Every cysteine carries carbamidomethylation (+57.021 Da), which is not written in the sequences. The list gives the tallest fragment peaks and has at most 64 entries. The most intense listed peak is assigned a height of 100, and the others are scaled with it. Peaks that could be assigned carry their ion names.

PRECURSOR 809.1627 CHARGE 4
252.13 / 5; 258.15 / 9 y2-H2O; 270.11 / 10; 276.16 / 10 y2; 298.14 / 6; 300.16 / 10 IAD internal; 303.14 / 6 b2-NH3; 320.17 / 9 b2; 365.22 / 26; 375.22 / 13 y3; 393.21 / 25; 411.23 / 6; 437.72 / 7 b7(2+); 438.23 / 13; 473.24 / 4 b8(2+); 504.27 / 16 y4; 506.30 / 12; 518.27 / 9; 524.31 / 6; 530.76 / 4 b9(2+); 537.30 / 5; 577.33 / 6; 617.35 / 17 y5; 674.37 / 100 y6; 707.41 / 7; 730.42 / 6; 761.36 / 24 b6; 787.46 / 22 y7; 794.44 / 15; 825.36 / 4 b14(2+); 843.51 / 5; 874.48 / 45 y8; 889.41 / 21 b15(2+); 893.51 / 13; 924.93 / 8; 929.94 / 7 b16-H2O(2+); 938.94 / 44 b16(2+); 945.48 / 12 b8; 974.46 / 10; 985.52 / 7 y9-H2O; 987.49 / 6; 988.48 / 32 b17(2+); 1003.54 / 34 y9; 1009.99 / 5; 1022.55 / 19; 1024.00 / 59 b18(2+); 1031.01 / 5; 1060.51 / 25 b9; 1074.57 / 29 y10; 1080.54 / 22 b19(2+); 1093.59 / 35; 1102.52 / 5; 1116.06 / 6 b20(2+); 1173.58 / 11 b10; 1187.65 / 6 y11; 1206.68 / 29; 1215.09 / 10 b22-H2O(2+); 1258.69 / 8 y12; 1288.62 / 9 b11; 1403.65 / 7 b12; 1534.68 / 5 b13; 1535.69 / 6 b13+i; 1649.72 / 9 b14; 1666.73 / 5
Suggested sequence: YRPETNIADLDDMDKVVAIAESLGIEVEK
ID confidence: high
Elemental formula: C140H229N35O50S
Calculated monoisotopic mass: 3232.6173 Da
Precursor error: +1.4 ppm
Intensity explained: 69%
Bond coverage: 23 of 28
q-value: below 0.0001
Protein: Lysine--tRNA ligase (lysS, Q7N1C8)
Protein positions: 335-363
Species: Photorhabdus laumondii
Neutral mass: 3232.622 Da
Order taken from the database: Y1-R2, P3-N6, E28-K29
Looks chimeric with: EPAILAEVSGIVSFGK, 2+, precursor 808.95. Ions: 298.14 [b3], 411.23 [b4], 438.23 [y4], 524.31 [b5], 537.30 [y5], 707.41 [y7], 794.44 [y8], 893.51 [y9], 1022.55 [y10], 1093.59 [y11], 1206.68 [y12]

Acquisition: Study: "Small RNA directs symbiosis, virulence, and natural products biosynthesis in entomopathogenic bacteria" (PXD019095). The sample derives from Photorhabdus laumondii. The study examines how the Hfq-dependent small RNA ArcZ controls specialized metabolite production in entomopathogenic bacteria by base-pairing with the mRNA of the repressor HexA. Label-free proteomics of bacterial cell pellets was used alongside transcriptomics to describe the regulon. Peptides were produced with trypsin as the protease. Instrument = Q Exactive.